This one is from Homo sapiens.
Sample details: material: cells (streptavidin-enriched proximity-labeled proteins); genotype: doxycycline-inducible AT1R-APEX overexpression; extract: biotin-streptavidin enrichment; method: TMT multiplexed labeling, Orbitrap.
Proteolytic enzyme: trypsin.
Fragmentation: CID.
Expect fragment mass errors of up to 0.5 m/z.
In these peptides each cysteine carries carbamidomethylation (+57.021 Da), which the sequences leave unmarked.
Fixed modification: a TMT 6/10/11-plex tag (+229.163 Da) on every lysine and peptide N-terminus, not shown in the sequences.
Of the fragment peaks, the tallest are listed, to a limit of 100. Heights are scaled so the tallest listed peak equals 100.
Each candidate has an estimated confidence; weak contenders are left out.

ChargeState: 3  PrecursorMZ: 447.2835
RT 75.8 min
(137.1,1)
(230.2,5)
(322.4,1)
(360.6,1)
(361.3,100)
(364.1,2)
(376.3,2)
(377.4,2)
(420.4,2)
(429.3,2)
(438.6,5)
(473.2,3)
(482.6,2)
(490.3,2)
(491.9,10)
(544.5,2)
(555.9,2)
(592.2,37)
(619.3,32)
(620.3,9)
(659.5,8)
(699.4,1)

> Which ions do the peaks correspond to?
376.3 → y1 +K
473.2 → y2 +P
361.3 → y4 2+ +TF
619.3 → b3 +YLL

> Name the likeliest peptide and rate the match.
{"YLLTFPK": "85%"}

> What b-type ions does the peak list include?
b3.

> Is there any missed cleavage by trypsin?
Missed cleavages: none.